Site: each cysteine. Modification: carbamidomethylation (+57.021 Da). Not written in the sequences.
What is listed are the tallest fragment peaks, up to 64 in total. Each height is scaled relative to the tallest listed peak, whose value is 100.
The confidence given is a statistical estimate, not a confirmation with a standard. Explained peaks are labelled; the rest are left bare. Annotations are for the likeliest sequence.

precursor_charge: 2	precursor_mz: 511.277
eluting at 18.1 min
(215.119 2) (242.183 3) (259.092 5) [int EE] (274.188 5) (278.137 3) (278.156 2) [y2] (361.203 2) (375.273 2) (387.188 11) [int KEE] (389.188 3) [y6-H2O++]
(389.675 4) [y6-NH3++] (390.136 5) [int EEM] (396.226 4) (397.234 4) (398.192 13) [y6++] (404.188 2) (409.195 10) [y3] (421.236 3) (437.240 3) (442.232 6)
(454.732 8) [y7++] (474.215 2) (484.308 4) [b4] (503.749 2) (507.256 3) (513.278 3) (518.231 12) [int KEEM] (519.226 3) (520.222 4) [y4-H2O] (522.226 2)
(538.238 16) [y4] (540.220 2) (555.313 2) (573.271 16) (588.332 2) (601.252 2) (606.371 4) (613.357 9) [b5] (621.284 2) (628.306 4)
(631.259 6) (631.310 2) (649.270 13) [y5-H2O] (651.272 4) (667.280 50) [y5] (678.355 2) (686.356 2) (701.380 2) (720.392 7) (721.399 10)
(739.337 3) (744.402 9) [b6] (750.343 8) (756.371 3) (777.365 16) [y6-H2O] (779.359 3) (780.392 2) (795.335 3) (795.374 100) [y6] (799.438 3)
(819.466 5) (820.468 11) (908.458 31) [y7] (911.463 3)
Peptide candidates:
- LIKEEMMK (99%)
Mods: none | Share of listed intensity explained: 66% | Bonds covered: 6 of 7 | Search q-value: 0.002 | Precursor neutral mass: 1020.539 Da

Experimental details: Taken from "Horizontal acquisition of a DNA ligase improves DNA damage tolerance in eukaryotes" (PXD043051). Sample origin: Adineta vaga. Experimental condition: material: whole animal soluble protein extract. Digestion was done with trypsin. The instrument in this experiment was timsTOF Pro.